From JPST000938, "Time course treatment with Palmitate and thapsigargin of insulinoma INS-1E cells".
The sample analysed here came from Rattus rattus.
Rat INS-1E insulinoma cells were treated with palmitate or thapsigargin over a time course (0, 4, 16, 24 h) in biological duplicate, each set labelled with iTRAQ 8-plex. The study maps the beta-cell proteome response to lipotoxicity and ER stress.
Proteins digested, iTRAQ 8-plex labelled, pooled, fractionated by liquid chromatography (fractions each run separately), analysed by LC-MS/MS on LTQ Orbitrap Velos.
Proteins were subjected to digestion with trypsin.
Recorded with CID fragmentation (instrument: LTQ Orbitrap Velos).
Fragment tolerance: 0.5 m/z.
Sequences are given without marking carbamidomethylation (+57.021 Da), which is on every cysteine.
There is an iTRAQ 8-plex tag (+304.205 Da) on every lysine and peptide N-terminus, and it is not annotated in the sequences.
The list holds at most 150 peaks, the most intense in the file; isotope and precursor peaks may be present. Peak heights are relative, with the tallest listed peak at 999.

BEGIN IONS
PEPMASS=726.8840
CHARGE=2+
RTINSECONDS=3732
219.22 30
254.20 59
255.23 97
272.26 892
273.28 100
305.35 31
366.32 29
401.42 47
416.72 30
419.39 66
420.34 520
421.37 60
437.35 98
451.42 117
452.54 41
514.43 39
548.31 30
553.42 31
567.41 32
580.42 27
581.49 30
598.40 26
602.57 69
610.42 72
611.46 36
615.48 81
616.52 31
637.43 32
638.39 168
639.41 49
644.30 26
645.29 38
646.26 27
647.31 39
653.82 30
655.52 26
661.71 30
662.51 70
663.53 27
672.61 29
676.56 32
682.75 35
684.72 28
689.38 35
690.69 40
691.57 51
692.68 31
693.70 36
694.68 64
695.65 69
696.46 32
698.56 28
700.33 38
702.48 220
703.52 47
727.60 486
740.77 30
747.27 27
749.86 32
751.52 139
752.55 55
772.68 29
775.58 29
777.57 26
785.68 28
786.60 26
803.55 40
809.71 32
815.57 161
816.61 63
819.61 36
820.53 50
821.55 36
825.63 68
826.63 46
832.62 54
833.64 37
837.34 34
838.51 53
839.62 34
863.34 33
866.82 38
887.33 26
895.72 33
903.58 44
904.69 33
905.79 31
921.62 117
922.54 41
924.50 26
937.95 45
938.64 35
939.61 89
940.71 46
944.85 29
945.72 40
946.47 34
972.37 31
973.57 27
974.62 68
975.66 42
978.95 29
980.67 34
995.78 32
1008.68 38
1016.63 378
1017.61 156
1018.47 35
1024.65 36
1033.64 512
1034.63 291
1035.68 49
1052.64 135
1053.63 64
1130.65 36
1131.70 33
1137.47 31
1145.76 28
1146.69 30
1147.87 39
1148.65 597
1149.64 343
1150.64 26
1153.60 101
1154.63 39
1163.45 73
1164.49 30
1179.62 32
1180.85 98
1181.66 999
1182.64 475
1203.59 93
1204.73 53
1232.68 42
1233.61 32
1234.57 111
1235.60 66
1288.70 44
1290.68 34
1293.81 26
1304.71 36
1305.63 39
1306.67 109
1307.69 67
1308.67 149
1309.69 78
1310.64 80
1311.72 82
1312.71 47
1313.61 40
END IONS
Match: DW(diox)LSTLEPR
Assignment confidence: 90%
PTMs: dioxidation on W2
Elemental formula: C57[13C]7H101N16[15N]O21
Calculated monoisotopic mass: 1451.7563 Da
Precursor mass error: -2.0 ppm
Share of listed intensity explained: 46%
Bond coverage: 7 of 8
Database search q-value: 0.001
From protein: Vacuolar protein sorting-associated protein 51 homolog (Vps51, A6HZC7)
Annotation: y2-NH3 at 255.23, y2 at 272.26, b1 at 420.34, b1 isotope at 421.37, y4 at 514.43, y5-NH3 at 598.40, a2 at 610.42, y5 at 615.48, y5 isotope at 616.52, b2 at 638.39, b2 isotope at 639.41, y6 at 702.48, y6 isotope at 703.52, b3 at 751.52, b3 isotope at 752.55, y7 at 815.57, y7 isotope at 816.61, b4-H2O at 820.53, b4 at 838.51, b4 isotope at 839.62, b5-H2O at 921.62, b5-H2O isotope at 922.54, b5 at 939.61, b5 isotope at 940.71, y8-NH3 at 1016.63, y8-NH3 isotope at 1017.61, y8 at 1033.64, b6 at 1052.64, b6 isotope at 1053.63, b7 at 1181.66, b7 isotope at 1182.64